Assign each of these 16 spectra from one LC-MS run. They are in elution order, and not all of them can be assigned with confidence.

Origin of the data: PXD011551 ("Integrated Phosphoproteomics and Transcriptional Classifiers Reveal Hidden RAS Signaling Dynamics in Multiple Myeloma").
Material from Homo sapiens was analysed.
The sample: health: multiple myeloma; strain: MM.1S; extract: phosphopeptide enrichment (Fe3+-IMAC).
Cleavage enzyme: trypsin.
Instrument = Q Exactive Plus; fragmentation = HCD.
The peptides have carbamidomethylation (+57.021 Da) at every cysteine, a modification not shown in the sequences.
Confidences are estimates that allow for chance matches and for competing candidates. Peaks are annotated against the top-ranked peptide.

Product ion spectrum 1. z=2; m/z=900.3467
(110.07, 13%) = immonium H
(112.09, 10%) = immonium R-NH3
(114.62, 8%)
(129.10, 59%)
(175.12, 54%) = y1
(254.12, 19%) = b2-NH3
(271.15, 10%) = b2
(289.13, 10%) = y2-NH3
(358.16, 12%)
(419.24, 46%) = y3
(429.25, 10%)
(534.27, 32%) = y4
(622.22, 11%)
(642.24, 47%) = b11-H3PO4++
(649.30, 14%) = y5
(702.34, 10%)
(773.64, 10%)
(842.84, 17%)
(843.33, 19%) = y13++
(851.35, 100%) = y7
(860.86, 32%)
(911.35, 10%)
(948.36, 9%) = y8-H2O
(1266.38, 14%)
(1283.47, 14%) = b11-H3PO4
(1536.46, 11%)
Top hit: NRVS[Phospho]CHDSDDDIMR - 95%

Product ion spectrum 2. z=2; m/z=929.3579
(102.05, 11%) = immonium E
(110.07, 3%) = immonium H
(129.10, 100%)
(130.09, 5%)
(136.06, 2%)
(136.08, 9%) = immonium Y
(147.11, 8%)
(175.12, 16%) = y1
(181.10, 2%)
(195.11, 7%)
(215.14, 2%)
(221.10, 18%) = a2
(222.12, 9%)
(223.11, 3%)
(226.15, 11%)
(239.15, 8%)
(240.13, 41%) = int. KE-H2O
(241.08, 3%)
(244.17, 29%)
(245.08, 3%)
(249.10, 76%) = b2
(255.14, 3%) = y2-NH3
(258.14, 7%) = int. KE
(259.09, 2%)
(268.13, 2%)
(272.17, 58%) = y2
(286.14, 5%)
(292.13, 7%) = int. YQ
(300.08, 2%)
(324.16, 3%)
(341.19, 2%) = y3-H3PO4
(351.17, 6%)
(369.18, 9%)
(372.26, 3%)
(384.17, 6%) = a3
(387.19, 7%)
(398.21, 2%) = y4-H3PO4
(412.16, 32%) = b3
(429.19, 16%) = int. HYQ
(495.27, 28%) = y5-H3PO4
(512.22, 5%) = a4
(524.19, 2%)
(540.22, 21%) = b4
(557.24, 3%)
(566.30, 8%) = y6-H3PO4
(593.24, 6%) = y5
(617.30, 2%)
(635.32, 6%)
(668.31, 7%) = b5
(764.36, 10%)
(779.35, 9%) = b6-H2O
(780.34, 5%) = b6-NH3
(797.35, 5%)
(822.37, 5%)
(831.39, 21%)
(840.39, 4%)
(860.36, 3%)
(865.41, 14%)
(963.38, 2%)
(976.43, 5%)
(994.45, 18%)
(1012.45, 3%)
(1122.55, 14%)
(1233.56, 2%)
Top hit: [Gln->pyro-Glu]-QHYQKETES[Phospho]APGS[Phospho]PR - 45% / [Gln->pyro-Glu]-QHYQKET[Phospho]ESAPGS[Phospho]PR - 45%
The site of the modification is ambiguous.

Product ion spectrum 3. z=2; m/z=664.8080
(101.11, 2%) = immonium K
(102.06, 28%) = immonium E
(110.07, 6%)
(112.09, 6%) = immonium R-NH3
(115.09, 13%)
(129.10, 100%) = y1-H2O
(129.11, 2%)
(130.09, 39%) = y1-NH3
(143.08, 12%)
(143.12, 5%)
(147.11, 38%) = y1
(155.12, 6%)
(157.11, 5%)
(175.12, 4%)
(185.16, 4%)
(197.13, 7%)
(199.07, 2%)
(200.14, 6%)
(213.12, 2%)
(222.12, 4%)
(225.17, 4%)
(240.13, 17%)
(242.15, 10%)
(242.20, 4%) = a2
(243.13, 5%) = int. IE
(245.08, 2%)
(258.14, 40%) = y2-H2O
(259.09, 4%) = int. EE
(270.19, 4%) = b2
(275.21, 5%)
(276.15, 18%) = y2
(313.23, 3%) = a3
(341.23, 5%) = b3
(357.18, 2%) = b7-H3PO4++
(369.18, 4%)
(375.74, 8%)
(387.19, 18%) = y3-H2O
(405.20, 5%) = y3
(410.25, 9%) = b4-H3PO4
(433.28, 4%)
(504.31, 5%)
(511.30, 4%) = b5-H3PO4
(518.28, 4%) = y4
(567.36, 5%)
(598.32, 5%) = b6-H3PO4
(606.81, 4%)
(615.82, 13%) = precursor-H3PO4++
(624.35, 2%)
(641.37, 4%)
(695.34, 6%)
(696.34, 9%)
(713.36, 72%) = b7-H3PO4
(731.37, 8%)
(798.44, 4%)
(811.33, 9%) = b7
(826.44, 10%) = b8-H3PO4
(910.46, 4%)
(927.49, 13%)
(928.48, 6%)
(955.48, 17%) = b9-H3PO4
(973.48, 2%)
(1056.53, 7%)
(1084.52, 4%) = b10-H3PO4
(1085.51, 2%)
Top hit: RLAS[Phospho]TSDIEEK - 70% / RLASTS[Phospho]DIEEK - 15% / RLAST[Phospho]SDIEEK - 10%
The site of the modification is ambiguous.

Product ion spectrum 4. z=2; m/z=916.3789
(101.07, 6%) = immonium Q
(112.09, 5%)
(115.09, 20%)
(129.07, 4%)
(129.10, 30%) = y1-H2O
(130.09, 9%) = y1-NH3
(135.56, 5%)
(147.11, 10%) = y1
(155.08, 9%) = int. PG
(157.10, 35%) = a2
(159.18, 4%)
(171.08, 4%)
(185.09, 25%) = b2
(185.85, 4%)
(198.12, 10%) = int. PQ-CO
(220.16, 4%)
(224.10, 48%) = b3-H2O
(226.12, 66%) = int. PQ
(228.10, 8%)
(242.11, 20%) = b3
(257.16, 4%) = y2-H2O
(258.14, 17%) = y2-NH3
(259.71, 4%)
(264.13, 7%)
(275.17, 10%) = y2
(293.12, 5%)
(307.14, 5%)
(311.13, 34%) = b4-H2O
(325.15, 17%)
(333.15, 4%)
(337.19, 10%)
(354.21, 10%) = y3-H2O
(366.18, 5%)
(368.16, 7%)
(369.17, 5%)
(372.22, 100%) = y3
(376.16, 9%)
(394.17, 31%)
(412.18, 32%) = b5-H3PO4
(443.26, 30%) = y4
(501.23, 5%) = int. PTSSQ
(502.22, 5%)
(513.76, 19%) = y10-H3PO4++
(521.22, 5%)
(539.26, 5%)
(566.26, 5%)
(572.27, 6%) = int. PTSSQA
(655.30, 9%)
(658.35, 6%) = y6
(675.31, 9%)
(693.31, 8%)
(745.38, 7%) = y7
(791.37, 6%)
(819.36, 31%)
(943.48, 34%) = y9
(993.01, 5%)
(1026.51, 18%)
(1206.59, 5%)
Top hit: SPGST[Phospho]PTT[Phospho]PTSSQAPQK - 50% / SPGS[Phospho]TPTT[Phospho]PTSSQAPQK - 45%
The site of the modification is ambiguous.

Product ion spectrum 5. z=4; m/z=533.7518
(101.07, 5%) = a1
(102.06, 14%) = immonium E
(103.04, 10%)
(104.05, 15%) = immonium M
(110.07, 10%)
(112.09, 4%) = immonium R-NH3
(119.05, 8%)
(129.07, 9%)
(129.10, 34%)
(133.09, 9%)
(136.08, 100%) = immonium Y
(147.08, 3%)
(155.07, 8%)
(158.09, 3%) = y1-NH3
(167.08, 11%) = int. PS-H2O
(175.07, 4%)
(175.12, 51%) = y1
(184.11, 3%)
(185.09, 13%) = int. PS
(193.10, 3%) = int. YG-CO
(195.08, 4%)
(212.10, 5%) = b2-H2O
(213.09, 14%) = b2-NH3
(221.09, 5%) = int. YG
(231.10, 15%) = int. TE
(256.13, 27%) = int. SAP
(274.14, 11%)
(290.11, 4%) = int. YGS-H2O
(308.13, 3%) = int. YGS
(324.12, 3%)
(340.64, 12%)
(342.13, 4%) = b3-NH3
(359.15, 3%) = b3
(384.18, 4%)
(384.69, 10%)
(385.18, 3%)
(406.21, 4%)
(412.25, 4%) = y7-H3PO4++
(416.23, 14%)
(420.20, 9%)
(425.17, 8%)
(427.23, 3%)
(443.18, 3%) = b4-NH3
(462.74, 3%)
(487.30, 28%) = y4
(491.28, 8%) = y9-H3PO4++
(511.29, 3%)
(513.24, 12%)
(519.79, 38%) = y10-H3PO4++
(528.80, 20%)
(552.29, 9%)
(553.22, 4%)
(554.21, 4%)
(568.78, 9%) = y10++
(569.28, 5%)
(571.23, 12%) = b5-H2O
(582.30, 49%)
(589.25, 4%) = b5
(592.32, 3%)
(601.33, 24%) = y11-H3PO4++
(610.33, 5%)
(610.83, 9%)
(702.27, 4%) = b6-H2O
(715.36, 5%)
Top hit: QTETEMLYGSAPRT[Phospho]PSKR - 75% / QTETEMLYGS[Phospho]APRTPSKR - 15%
The site of the modification is ambiguous.

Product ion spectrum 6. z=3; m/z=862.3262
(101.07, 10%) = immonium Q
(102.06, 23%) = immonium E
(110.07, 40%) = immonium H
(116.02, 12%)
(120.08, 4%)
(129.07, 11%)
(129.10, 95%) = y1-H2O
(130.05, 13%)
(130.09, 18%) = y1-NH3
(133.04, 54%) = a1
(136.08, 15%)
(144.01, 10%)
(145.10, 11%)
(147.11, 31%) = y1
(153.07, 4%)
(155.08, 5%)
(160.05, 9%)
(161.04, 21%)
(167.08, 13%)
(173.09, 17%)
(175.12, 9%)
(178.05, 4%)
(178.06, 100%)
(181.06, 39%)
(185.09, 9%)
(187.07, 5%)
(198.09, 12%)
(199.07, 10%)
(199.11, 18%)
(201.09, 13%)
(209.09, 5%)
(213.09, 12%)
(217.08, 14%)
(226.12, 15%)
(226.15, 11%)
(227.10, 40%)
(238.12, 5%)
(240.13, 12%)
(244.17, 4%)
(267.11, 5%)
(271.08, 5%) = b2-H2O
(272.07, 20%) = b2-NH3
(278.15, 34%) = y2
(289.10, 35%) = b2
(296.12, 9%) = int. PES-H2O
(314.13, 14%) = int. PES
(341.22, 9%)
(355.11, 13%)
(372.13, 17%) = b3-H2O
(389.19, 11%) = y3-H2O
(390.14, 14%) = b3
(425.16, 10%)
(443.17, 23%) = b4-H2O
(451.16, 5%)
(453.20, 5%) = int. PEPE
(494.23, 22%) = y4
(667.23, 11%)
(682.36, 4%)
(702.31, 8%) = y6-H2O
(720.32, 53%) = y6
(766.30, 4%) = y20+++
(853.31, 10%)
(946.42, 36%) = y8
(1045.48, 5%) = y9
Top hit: CQTAEADSES[Phospho]DHEVPEPESEMK - 50% / CQTAEADS[Phospho]ESDHEVPEPESEMK - 40%
The site of the modification is ambiguous.

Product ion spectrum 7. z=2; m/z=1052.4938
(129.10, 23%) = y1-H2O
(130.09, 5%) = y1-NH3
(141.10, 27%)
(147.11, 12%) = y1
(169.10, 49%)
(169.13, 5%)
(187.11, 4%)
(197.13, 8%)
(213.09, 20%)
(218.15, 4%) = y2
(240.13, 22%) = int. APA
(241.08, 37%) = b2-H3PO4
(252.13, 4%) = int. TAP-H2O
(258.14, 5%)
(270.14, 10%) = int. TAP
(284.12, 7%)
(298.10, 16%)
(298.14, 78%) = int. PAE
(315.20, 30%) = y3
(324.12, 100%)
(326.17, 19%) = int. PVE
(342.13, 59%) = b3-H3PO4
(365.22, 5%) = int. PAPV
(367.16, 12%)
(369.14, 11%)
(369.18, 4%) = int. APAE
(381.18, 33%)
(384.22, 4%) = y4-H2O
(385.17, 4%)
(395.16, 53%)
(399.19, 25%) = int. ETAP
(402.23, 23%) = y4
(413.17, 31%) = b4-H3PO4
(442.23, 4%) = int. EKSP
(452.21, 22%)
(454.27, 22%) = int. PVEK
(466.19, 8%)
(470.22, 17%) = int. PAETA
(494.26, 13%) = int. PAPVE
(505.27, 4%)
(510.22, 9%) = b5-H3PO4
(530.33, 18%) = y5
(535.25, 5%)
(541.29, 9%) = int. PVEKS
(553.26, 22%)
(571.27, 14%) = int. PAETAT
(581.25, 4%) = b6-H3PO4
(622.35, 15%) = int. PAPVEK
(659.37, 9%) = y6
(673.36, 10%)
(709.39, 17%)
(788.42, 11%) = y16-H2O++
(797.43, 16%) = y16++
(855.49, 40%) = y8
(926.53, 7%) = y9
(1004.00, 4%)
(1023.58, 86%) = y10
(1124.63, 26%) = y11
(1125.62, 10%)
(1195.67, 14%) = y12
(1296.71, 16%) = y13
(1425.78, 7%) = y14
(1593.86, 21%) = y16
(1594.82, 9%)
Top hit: [Acetyl]-S[Phospho]ETAPAETATPAPVEKSPAK - 50% / [Acetyl]-SET[Phospho]APAETATPAPVEKSPAK - 50%
The site of the modification is ambiguous.

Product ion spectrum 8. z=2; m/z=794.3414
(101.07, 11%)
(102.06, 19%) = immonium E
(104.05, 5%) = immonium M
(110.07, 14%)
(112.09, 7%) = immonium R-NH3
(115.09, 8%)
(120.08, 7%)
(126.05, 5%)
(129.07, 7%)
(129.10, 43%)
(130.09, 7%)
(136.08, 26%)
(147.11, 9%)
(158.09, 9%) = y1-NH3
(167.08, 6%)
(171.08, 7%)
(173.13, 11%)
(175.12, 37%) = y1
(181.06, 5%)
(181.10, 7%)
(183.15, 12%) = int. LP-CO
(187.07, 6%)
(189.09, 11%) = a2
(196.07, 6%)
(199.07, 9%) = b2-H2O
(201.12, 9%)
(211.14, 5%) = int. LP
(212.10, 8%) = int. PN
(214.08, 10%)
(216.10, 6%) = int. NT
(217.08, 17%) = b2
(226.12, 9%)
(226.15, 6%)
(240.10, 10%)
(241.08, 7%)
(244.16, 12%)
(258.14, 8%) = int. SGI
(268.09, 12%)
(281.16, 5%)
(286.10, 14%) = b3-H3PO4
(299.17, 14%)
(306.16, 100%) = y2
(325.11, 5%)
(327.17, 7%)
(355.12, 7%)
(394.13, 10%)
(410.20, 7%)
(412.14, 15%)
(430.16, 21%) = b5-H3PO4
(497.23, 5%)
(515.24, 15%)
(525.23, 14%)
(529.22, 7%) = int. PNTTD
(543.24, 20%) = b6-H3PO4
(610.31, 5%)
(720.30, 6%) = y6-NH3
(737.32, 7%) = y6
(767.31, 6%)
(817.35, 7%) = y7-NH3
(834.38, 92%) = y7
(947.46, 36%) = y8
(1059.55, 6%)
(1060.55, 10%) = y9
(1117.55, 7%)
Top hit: SES[Phospho]SGILPNTTDMR - 65% / SESS[Phospho]GILPNTTDMR - 30%
The site of the modification is ambiguous.

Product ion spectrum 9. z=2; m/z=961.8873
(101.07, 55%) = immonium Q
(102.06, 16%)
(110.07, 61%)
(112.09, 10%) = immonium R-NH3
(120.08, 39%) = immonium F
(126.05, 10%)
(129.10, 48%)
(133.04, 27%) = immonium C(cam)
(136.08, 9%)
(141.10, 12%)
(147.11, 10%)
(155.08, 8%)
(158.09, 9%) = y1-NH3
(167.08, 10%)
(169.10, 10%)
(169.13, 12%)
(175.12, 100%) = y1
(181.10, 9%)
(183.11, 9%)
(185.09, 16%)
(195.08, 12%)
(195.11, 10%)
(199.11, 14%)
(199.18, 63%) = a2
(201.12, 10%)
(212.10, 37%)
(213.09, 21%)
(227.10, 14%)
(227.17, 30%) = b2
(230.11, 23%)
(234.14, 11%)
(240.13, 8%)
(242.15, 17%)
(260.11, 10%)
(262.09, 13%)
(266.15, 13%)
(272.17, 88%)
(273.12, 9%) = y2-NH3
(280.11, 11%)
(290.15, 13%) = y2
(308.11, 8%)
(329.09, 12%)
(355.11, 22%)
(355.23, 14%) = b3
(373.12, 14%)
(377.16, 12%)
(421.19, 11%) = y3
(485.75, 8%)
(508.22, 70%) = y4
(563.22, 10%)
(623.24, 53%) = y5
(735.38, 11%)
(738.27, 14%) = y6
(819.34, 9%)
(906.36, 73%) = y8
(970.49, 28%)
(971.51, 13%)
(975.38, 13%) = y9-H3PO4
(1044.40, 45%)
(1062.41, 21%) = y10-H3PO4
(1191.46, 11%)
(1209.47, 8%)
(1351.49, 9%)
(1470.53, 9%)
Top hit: LLQTCFSS[Phospho]PADDSMDR - 95%

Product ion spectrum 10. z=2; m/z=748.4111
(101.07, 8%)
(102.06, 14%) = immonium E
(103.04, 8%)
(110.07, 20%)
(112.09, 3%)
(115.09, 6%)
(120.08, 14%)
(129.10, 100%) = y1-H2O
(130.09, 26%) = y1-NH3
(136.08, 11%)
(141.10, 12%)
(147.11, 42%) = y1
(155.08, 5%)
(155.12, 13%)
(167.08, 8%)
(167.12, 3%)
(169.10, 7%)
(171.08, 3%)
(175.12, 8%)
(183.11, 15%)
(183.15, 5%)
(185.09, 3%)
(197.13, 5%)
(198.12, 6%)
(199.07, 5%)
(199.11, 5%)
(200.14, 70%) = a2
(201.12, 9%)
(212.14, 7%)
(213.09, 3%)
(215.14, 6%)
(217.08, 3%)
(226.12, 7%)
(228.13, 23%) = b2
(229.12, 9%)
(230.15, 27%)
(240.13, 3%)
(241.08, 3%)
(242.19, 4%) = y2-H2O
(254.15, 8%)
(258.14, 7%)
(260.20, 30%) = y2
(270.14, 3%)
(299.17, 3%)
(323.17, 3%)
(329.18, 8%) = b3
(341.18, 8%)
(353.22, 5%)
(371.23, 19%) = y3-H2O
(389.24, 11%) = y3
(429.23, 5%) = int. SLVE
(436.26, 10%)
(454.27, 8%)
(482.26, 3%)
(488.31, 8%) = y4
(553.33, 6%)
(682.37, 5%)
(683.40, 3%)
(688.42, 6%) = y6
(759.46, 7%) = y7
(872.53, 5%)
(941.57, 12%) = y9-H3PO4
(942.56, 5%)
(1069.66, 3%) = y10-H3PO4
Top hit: NITKS[Phospho]LASLVEIK - 99%

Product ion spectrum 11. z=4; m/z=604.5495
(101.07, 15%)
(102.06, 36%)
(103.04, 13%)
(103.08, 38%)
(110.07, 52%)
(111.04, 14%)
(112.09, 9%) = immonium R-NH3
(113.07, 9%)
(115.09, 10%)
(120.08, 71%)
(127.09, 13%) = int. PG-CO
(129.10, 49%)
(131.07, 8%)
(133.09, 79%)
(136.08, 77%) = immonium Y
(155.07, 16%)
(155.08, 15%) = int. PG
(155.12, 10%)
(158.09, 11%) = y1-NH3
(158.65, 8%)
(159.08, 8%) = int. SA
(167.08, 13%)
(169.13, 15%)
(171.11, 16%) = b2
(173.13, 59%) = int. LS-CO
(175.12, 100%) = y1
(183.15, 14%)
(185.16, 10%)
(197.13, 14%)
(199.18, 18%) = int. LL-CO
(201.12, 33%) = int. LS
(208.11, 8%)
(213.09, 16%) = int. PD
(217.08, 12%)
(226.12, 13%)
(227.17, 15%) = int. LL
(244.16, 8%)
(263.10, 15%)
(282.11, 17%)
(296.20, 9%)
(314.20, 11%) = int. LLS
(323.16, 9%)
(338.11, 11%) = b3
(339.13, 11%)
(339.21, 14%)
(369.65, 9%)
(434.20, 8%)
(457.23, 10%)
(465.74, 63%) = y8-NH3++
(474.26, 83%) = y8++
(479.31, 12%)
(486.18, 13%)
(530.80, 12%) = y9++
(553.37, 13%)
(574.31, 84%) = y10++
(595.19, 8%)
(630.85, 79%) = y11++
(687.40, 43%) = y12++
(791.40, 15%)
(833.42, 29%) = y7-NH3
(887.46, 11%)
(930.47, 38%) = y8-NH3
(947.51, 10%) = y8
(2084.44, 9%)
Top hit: LGS[Phospho]PDYGNSALLSLPGYRPTTR - 80% / LGSPDY[Phospho]GNSALLSLPGYRPTTR - 5%
The site of the modification is ambiguous.

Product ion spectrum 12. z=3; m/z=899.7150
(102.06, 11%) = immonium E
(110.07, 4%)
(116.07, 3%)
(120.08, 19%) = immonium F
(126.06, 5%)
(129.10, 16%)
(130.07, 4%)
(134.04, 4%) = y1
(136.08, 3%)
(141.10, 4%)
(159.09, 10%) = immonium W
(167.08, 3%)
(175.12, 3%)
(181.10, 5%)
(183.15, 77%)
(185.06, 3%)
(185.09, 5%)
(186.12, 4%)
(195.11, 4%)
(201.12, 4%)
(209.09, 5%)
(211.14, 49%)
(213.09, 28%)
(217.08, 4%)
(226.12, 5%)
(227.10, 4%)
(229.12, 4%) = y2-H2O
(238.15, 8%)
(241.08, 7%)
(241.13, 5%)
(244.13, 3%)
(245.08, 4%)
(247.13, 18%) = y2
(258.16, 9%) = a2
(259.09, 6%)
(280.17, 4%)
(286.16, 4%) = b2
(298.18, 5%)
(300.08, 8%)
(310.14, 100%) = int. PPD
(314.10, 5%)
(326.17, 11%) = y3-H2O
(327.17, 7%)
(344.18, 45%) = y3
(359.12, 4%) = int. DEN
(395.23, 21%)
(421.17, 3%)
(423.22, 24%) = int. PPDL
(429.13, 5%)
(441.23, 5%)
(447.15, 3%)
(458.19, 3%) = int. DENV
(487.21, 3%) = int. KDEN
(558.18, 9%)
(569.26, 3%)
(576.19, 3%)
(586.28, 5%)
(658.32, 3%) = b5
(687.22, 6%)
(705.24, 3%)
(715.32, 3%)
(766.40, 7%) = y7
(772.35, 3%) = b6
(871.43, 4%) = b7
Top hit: WVKDENVEFDS[Phospho]DEEEPPDLPLD - 90%

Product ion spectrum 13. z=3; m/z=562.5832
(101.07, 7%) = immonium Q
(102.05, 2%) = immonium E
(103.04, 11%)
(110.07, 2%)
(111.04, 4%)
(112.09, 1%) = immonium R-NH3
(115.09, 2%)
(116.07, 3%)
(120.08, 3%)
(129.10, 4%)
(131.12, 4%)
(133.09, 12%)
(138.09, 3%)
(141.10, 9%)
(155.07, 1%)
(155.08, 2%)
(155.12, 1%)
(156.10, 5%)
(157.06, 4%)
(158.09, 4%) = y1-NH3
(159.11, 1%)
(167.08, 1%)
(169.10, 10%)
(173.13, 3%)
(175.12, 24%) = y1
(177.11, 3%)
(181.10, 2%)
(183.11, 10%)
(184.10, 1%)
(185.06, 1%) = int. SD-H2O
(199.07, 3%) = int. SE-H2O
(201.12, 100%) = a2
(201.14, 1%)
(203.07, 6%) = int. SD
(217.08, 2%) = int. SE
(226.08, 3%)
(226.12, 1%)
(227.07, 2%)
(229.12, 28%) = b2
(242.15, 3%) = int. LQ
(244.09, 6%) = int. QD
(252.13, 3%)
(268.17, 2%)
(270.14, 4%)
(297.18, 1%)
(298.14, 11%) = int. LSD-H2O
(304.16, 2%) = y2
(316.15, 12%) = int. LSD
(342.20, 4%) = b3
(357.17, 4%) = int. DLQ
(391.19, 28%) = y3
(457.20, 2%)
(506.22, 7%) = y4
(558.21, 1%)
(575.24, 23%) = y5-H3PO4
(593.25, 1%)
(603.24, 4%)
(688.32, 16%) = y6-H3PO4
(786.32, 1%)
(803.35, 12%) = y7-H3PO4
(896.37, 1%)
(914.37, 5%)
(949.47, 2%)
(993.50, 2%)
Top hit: DLLSDLQDIS[Phospho]DSER - 98%

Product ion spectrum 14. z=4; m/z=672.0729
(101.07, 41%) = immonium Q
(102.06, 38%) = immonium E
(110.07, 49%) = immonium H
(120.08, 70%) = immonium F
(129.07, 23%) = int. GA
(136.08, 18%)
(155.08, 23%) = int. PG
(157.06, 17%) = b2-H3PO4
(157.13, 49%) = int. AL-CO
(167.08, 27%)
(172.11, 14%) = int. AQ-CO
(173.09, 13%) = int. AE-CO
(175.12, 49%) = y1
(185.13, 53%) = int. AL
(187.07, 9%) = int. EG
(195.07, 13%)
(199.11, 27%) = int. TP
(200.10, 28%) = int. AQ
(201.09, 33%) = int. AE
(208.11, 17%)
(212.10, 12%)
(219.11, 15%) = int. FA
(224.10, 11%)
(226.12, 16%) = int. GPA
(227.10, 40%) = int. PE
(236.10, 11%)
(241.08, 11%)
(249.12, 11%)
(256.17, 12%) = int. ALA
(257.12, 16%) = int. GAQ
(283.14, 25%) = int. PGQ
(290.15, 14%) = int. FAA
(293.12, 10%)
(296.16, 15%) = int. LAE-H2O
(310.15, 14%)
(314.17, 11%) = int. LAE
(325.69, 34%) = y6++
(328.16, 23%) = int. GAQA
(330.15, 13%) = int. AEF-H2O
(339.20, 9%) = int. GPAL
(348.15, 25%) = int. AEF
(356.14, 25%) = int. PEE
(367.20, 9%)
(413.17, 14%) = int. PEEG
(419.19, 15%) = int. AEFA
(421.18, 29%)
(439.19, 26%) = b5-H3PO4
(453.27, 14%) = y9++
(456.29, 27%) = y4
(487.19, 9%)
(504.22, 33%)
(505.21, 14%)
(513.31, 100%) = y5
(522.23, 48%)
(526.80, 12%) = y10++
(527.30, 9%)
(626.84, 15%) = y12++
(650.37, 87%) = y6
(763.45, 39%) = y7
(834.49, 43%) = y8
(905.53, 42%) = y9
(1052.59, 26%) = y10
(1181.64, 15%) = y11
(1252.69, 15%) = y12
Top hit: SS[Phospho]PGQTPEEGAQALAEFAALHGPALR - 70% / S[Phospho]SPGQTPEEGAQALAEFAALHGPALR - 10% / SSPGQT[Phospho]PEEGAQALAEFAALHGPALR - 5%
The site of the modification is ambiguous.

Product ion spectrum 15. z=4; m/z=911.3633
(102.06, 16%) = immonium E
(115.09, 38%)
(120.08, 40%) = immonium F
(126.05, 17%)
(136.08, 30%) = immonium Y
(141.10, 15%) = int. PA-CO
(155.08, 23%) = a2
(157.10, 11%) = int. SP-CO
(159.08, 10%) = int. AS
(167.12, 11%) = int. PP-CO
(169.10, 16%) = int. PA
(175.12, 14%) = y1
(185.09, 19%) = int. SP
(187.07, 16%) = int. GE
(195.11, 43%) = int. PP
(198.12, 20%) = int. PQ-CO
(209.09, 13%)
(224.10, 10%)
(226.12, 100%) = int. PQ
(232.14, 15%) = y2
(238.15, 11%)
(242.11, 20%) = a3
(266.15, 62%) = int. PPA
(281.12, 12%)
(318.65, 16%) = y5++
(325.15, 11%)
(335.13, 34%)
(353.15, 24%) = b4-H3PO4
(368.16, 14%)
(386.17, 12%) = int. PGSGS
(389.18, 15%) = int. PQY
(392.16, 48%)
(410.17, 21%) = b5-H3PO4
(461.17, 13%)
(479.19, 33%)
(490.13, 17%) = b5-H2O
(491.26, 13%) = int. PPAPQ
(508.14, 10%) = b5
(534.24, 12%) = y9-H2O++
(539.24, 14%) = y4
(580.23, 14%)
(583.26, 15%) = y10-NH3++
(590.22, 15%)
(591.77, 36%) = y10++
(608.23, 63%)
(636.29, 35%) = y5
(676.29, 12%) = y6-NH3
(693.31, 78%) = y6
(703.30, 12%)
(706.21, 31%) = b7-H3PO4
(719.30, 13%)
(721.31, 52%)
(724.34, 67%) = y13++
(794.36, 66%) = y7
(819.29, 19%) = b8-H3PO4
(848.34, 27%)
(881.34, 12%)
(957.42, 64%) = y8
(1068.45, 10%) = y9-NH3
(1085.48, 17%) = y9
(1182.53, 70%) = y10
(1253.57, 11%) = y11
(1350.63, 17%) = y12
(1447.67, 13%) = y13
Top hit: [Gln->pyro-Glu]-QAST[Phospho]GS[Phospho]ELCSPSPGSGSFGEEPPAPQYTGPFCGR - 25% / [Gln->pyro-Glu]-QAS[Phospho]TGS[Phospho]ELCSPSPGSGSFGEEPPAPQYTGPFCGR - 20% / [Gln->pyro-Glu]-QAS[Phospho]TGSELCSPS[Phospho]PGSGSFGEEPPAPQYTGPFCGR - 10% / [Gln->pyro-Glu]-QAS[Phospho]TGSELCS[Phospho]PSPGSGSFGEEPPAPQYTGPFCGR - 10%
The site of the modification is ambiguous.

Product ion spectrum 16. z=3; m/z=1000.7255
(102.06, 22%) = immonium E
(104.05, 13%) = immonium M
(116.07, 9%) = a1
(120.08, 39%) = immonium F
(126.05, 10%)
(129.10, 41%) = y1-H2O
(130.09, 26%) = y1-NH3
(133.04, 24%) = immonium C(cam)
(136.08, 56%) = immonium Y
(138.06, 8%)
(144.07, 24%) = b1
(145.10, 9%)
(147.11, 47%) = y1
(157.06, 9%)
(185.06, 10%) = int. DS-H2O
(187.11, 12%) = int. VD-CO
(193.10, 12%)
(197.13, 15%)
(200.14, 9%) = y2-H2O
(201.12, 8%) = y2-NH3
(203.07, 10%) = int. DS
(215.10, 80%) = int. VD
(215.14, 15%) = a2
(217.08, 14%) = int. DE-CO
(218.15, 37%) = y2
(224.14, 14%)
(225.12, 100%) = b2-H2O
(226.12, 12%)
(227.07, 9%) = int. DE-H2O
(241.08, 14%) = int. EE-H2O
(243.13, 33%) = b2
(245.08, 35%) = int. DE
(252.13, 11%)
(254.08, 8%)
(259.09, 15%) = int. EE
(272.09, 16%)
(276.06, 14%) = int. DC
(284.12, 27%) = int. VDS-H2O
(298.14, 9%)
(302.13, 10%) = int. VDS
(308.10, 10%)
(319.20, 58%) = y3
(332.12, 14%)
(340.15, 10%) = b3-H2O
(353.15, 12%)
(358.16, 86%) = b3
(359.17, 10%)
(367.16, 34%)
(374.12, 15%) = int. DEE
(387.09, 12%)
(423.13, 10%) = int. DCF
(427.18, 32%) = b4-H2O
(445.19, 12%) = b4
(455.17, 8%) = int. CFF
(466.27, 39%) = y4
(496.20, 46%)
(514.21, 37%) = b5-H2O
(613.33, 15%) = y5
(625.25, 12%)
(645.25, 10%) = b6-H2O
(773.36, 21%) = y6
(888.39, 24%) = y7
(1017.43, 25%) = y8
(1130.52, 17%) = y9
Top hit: [Acetyl]-TVDSSMSSGYCS[Phospho]LDEELEDCFFTAK - 40% / [Acetyl]-TVDSSMSS[Phospho]GYCSLDEELEDCFFTAK - 25% / [Acetyl]-TVDSS[Phospho]MSSGYCSLDEELEDCFFTAK - 15% / [Acetyl]-TVDSSMS[Phospho]SGYCSLDEELEDCFFTAK - 15%
The site of the modification is ambiguous.